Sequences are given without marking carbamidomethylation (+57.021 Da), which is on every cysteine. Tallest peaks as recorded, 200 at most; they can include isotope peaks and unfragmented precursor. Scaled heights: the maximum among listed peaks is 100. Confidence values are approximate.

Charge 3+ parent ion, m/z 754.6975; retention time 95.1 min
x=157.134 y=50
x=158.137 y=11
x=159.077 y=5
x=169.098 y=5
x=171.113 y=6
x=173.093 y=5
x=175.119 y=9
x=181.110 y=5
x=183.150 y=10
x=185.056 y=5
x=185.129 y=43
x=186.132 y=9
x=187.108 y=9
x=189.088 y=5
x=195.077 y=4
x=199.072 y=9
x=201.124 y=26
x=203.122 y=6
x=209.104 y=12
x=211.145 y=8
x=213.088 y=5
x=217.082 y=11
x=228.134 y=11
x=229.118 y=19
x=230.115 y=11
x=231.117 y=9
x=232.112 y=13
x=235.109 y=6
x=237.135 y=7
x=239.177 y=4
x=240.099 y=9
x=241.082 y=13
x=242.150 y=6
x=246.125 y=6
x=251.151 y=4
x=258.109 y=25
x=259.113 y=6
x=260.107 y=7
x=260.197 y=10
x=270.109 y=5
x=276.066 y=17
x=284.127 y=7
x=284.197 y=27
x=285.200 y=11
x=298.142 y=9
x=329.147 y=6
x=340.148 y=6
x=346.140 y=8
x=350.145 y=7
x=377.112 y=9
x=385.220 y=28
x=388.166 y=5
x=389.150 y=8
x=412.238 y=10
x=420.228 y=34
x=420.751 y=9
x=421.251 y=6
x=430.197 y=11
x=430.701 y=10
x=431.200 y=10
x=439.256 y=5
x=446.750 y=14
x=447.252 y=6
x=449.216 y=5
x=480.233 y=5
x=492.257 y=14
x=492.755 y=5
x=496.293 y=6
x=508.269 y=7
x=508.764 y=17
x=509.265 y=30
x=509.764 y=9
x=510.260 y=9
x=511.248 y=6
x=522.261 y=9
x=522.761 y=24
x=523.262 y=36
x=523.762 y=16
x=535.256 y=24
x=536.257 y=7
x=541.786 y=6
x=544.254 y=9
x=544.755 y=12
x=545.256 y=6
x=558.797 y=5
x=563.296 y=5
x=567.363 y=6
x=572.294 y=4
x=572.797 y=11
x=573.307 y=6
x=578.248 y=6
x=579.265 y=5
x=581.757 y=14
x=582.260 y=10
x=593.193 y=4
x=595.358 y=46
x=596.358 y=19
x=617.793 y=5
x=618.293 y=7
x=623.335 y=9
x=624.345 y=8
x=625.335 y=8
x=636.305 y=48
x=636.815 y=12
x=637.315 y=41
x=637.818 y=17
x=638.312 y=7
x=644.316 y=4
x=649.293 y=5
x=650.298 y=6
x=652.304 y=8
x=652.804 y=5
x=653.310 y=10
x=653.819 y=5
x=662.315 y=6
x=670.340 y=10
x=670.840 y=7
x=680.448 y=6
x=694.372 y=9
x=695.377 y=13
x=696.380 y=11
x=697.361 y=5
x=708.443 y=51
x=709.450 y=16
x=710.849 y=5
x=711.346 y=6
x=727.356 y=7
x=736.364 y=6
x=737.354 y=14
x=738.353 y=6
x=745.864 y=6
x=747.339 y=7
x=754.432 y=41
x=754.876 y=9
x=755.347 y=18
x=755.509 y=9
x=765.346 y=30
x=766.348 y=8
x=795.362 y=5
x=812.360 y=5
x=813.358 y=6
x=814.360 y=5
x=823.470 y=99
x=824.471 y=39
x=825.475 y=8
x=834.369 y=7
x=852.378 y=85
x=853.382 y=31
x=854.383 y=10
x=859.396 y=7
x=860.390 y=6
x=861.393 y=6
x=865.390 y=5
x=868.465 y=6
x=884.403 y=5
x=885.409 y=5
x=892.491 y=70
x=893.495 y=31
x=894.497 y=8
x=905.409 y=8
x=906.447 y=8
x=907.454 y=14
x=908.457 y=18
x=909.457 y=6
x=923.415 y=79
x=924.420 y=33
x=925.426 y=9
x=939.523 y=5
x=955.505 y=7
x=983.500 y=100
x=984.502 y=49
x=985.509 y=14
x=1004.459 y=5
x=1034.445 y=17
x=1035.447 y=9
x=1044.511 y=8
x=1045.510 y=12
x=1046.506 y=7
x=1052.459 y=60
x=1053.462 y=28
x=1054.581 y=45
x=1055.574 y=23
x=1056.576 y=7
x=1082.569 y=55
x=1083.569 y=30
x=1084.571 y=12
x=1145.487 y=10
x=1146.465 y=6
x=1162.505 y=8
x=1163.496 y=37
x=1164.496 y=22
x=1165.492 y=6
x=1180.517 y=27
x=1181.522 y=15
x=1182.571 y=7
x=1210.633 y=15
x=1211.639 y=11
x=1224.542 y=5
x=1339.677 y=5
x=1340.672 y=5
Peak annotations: 260.197 [y2], 420.228 [y3], 535.256 [y4], 636.305 [y5], 765.346 [y6], 852.378 [y7], 923.415 [y8], 1052.459 [y9], 1180.517 [y10], 834.369 [y14++], 229.118 [b2], 385.220 [b3], 595.358 [b5], 708.443 [b6], 823.470 [b7], 412.238 [b7++], 983.500 [b8], 492.257 [b8++], 1082.569 [b9], 541.786 [b9++], 1210.633 [b10], 1339.677 [b11], 670.340 [b11++], 618.293 [y5-H2O], 747.339 [y6-H2O], 905.409 [y8-H2O], 1034.445 [y9-H2O], 1162.505 [y10-H2O], 1163.496 [y10-NH3], 581.757 [y10-H2O++], 201.124 [a2], 567.363 [a5], 680.448 [a6], 955.505 [a8], 1054.581 [a9], 159.077 [int(AS)], 183.150 [int(PI-CO)], 189.088 [int(SE-CO)], 199.072 [int(SE-H2O)], 211.145 [int(PI)], 217.082 [int(SE)], 228.134 [int(VQ)], 230.115 [int(QE-CO)], 232.112 [int(CV-CO)], 240.099 [int(QE-H2O)], 258.109 [int(QE)], 260.107 [int(CV)], 276.066 [int(DC)], 329.147 [int(QEA)], 377.112 [int(TDC)], 388.166 [int(CVQ)], 389.150 [int(LDC)], 439.256 [int(PILD)], 259.113 [int(QE) 13C], 492.755 [b8++ 13C], 536.257 [y4 13C], 582.260 [y10-H2O++ 13C], 596.358 [b5 13C], 670.840 [b11++ 13C], 709.450 [b6 13C], 766.348 [y6 13C], 824.471 [b7 13C], 825.475 [b7 13C2], 853.382 [y7 13C], 854.383 [y7 13C2], 924.420 [y8 13C], 925.426 [y8 13C2], 984.502 [b8 13C], 985.509 [b8 13C2], 1035.447 [y9-H2O 13C], 1053.462 [y9 13C], 1083.569 [b9 13C], 1084.571 [b9 13C2], 1164.496 [y10-NH3 13C], 1165.492 [y10-NH3 13C2], 1181.522 [y10 13C], 1211.639 [b10 13C], 1340.672 [b11 13C]
Matches: {"DIRPILDCVQEASETDCLK": 0.99}
Mods: only the fixed ones; Calculated mass: 2261.0668 Da; Intensity explained: 56%; Cleavages seen: 15 of 18; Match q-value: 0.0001

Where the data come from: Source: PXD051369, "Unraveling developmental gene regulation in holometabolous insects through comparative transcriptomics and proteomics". The sample analysed here came from Bombyx mori. The enzyme used for digestion was trypsin. Peptides were fragmented with HCD and the spectra were recorded on Orbitrap Exploris 480.